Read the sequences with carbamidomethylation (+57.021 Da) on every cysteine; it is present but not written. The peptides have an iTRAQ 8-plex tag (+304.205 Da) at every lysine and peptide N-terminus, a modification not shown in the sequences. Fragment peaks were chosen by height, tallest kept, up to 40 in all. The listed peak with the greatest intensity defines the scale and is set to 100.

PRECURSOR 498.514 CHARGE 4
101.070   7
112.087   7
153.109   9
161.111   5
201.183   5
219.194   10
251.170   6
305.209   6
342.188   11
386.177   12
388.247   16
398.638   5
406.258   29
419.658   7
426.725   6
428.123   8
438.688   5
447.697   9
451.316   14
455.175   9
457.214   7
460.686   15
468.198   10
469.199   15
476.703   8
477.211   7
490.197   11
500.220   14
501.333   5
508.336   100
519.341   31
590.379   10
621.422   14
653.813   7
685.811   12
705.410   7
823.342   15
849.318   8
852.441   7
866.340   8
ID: TLADM[Oxidation]M[Oxidation]ENQLGK
Est. probability: 0.99
Close rivals: -
PTMs: oxidation on M5 and oxidation on M6
Calculated monoisotopic mass: 1990.0325 Da
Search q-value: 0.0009
Protein match: Dihydrolipoamide acetyltransferase component of pyruvate dehydrogenase complex (PHATRDRAFT_bd1828, B7S3L5)
Organism: Phaeodactylum tricornutum
Precursor neutral mass: 1990.027 Da
Fragment assignments: imm(Q) at 101.070, intact tag at 305.209, b1+ at 406.258, y1+ at 451.316, b2-H2O+ at 501.333, y2+ at 508.336, b2+ at 519.341, b3+ at 590.379, y3+ at 621.422, b4+ at 705.410, b5+ at 852.441

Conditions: The sample under study is from Phaeodactylum tricornutum. Experimental condition: material: cells. The enzyme used for digestion was trypsin. Spectra from LTQ Orbitrap Velos.